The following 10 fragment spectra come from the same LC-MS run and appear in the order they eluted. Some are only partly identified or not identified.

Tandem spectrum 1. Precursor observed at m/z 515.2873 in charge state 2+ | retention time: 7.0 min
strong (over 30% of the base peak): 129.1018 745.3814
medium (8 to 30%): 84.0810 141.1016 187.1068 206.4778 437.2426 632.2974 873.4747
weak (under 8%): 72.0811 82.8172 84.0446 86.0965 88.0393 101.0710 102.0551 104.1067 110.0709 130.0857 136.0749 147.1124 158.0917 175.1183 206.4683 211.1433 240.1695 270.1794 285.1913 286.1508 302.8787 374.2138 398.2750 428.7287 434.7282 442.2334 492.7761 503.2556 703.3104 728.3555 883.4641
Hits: {"GVIKDKYGK with a sodium ion in place of a proton (+21.982 Da) (unlocalised)": "90%"}
Assigned peaks: imm. V at 72.0811, imm. K-NH3 at 84.0810, imm. L/I at 86.0965, a2 at 129.1018, y1-NH3 at 130.0857, imm. Y at 136.0749, y1 at 147.1124, y2-NH3 at 187.1068, b3 at 270.1794, b4 at 398.2750, y7-NH3²⁺ at 428.7287, y7²⁺ at 437.2426, b8²⁺ at 442.2334, y5 at 632.2974, y7 at 873.4747, b8 at 883.4641

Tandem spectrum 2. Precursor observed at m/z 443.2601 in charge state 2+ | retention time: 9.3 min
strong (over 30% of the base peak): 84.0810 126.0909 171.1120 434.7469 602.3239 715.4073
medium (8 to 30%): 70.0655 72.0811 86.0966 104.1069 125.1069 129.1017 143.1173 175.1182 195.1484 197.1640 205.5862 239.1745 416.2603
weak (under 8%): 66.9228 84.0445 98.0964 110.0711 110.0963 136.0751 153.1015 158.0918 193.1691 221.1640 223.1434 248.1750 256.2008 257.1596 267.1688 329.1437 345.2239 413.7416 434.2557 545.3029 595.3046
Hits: {"(ac)-KLGEAAVR": "90%"}
Modifications: acetylation on the N-terminus
Matched intensity: 67%
Order taken from the database: A6-V7
Assigned peaks: imm. V at 72.0811, imm. E-H2O at 84.0445, imm. K-NH3 at 84.0810, imm. L/I at 86.0966, a1 at 143.1173, y1-NH3 at 158.0918, b1 at 171.1120, y1 at 175.1182, a2 at 256.2008, y2-NH3 at 257.1596, b2-NH3 at 267.1688, GEAA internal at 329.1437, y3 at 345.2239, y4 at 416.2603, precursor-H2O²⁺ at 434.2557, precursor-NH3²⁺ at 434.7469, y5 at 545.3029, b6-NH3 at 595.3046, y6 at 602.3239, y7 at 715.4073

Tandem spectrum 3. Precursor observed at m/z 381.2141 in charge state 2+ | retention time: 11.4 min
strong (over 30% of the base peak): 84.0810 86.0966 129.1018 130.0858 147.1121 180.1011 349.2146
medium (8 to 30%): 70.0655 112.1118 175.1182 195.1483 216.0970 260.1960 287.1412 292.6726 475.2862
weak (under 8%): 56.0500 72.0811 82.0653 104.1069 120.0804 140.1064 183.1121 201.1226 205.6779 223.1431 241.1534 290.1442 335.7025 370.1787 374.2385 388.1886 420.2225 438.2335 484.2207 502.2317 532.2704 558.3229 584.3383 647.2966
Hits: {"(+26)-IM(ox)ASGIK": "90%"}
Modifications: an acetaldehyde adduct on the N-terminus and oxidation on M2
Matched intensity: 71%
Order taken from the database: A3-G5
Assigned peaks: imm. K-NH3 at 84.0810, imm. L/I at 86.0966, a1 at 112.1118, y1-H2O at 129.1018, y1-NH3 at 130.0858, b1 at 140.1064, y1 at 147.1121, ASG internal at 216.0970, b2-CH4SO at 223.1431, y2 at 260.1960, b2 at 287.1412, precursor-CH4SO²⁺ at 349.2146, b5-CH4SO at 438.2335, y5 at 475.2862, b5-H2O at 484.2207, b5 at 502.2317, y6-CH4SO at 558.3229

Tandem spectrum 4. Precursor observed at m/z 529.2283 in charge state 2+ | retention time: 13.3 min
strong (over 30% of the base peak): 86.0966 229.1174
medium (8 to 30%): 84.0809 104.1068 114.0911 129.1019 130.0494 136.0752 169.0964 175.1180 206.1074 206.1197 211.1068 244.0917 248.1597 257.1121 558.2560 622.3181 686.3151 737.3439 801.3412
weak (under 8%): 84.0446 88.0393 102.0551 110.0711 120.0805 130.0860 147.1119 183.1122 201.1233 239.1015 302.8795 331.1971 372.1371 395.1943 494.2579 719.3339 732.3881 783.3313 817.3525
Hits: {"(ac)-DVDGAYM(ox)TK": "80%"}
Assigned peaks: imm. K-NH3 at 84.0809, imm. D at 88.0393, y1-H2O at 129.1019, a1 at 130.0494, y1-NH3 at 130.0860, imm. Y at 136.0752, y1 at 147.1119, a2 at 229.1174, b2-H2O at 239.1015, DGA internal at 244.0917, y2 at 248.1597, b2 at 257.1121, y3-CH4SO at 331.1971, b3 at 372.1371, y3 at 395.1943, y4-CH4SO at 494.2579, y4 at 558.2560, y6-CH4SO at 622.3181, y6 at 686.3151, y7-CH4SO at 737.3439, y7-H2O at 783.3313, y7 at 801.3412

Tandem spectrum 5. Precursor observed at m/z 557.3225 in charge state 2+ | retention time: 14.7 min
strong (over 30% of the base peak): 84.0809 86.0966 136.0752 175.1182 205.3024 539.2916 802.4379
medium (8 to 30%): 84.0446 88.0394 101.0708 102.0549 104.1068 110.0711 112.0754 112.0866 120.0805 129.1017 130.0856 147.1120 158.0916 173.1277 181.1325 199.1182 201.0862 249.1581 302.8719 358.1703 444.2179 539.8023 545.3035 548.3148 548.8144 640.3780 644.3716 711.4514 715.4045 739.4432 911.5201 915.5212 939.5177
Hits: {"(ac)-RISAVAVAER": "90%"}
Modifications: acetylation on the N-terminus
Matched intensity: 50%
Order taken from the database: A8-E9
Assigned peaks: imm. E-H2O at 84.0446, imm. L/I at 86.0966, imm. E at 102.0549, imm. R-NH3 at 112.0866, y1-NH3 at 158.0916, y1 at 175.1182, b1 at 199.1182, AE internal at 201.0862, y3-NH3 at 358.1703, y5 at 545.3035, precursor-H2O²⁺ at 548.3148, precursor-H2O²⁺ M+1 at 548.8144, b6 at 640.3780, y6 at 644.3716, a7 at 711.4514, y7 at 715.4045, b7 at 739.4432, y8 at 802.4379, y9 at 915.5212, b9 at 939.5177

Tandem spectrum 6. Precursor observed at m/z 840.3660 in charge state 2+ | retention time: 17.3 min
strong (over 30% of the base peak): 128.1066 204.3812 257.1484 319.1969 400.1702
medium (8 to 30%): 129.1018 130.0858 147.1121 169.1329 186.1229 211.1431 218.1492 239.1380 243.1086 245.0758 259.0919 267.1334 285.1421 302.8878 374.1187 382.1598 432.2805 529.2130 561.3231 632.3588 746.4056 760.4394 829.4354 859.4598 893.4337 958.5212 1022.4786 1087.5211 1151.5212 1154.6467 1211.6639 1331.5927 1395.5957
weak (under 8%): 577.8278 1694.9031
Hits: {"(ac)-LEDEEEM(ox)NAELTAK": "80%"}
Assigned peaks: a1 at 128.1066, y1-H2O at 129.1018, y1-NH3 at 130.0858, y1 at 147.1121, y2 at 218.1492, ED internal at 245.0758, a2 at 257.1484, EE internal at 259.0919, b2-H2O at 267.1334, b2 at 285.1421, y3 at 319.1969, EDE internal at 374.1187, b3-H2O at 382.1598, b3 at 400.1702, y4 at 432.2805, b4 at 529.2130, y5 at 561.3231, y6 at 632.3588, y7 at 746.4056, y8-CH4SO at 829.4354, y8 at 893.4337, y9 at 1022.4786, y10-CH4SO at 1087.5211, y10 at 1151.5212, y12-CH4SO at 1331.5927, y12 at 1395.5957

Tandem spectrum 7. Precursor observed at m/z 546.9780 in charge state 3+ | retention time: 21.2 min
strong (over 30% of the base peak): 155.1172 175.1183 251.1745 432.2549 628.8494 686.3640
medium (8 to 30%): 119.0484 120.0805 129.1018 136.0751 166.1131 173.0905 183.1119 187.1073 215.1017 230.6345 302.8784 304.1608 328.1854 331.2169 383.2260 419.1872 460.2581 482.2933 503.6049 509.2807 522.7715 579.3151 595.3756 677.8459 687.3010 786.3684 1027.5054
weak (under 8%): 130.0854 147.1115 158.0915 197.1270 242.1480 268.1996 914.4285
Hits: {"(+26)-LKDVLLQVEDERR": "85%"}
Modifications: an acetaldehyde adduct on the N-terminus
Matched intensity: 66%
Order taken from the database: L1-K2, L6-D10
Assigned peaks: y1-NH3 at 158.0915, y2²⁺ at 166.1131, y1 at 175.1183, b3-H2O²⁺ at 183.1119, DV-CO internal at 187.1073, DV internal at 215.1017, y3²⁺ at 230.6345, LQ internal at 242.1480, b2-NH3 at 251.1745, b2 at 268.1996, DVL internal at 328.1854, y2 at 331.2169, b3 at 383.2260, y3 at 460.2581, b4 at 482.2933, y8²⁺ at 522.7715, y9²⁺ at 579.3151, b5 at 595.3756, y10²⁺ at 628.8494, y11-NH3²⁺ at 677.8459, y11²⁺ at 686.3640, y5-NH3 at 687.3010, y6-NH3 at 786.3684, y7-NH3 at 914.4285, y8-NH3 at 1027.5054

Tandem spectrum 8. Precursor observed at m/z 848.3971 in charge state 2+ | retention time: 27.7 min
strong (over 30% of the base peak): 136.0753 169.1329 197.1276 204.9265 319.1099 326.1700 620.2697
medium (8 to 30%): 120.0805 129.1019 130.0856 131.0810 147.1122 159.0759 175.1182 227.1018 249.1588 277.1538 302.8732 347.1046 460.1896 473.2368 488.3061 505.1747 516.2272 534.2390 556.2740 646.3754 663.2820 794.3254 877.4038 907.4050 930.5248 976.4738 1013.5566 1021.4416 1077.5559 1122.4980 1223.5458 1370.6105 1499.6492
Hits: {"(+26)-VAEFTTNLMEEEEK": "85%"}
Modifications: an acetaldehyde adduct on the N-terminus
Matched intensity: 56%
Order taken from the database: V1-A2
Assigned peaks: imm. F at 120.0805, y1-H2O at 129.1019, y1-NH3 at 130.0856, y1 at 147.1122, a2 at 169.1329, b2 at 197.1276, b3 at 326.1700, b4 at 473.2368, y4-H2O at 516.2272, y4 at 534.2390, b5-H2O at 556.2740, y5 at 663.2820, y6 at 794.3254, y7 at 907.4050, y8 at 1021.4416, y9 at 1122.4980, y10 at 1223.5458, y11 at 1370.6105, y12 at 1499.6492

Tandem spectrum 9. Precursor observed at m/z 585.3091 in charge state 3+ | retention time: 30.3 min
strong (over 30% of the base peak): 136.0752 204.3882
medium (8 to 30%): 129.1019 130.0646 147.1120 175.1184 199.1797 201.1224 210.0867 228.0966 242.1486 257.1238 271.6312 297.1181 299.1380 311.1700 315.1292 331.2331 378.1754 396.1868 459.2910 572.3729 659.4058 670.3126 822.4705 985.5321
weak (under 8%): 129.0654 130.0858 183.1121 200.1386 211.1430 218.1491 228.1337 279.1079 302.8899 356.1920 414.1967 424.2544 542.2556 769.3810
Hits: {"(ac)-GQSVQQVYYSIGALAK": "85%"}
Modifications: acetylation on the N-terminus
Matched intensity: 71%
Order taken from the database: G1-Q2, G12-A13
Assigned peaks: GA internal at 129.0654, y1-H2O at 129.1019, y1-NH3 at 130.0858, imm. Y at 136.0752, y1 at 147.1120, y2-H2O at 200.1386, y2-NH3 at 201.1224, b2-H2O at 210.0867, y2 at 218.1491, b2 at 228.0966, VQ internal at 228.1337, IGA internal at 242.1486, QQ internal at 257.1238, b3-H2O at 297.1181, b3 at 315.1292, y3 at 331.2331, VQQ internal at 356.1920, b4-H2O at 396.1868, b4 at 414.1967, y5 at 459.2910, b5 at 542.2556, y6 at 572.3729, y7 at 659.4058, b6 at 670.3126, b7 at 769.3810, y8 at 822.4705, y9 at 985.5321

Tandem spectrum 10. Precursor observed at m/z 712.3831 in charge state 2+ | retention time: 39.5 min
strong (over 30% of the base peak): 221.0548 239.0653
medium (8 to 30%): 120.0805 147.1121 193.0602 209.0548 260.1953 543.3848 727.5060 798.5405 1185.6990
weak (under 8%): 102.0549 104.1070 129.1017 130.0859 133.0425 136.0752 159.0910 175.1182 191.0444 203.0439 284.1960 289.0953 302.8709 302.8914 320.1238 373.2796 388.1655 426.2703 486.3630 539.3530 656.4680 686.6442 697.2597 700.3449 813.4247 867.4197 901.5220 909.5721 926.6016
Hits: {"ESVC(cam)QAALGLILK, carrying a sodium ion in place of a proton (+21.982 Da) at an undetermined site": "90%"}
Assigned peaks: y1-H2O at 129.1017, y1-NH3 at 130.0859, imm. C(cam) at 133.0425, y1 at 147.1121, b2-H2O at 221.0548, b2 at 239.0653, y2 at 260.1953, LGL internal at 284.1960, C(cam)Q internal at 289.0953, b3-H2O at 320.1238, y3 at 373.2796, VC(cam)Q internal at 388.1655, y4 at 486.3630, y5 at 543.3848, y6 at 656.4680, b6 at 697.2597, y7 at 727.5060, y8 at 798.5405, y9-NH3 at 909.5721, y9 at 926.6016, y11 at 1185.6990

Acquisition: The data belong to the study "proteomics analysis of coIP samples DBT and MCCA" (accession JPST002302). The sample was prepared from Mus musculus. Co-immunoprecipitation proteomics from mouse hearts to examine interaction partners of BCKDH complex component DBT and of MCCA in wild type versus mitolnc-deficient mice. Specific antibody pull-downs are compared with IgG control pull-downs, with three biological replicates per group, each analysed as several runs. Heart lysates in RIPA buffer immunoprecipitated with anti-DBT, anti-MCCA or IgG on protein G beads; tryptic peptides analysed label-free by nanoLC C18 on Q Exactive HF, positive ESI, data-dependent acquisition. Experimental condition: genotype: wild type; treatment: anti-MCCA antibody pull-down. Protease: trypsin. Acquired with HCD fragmentation.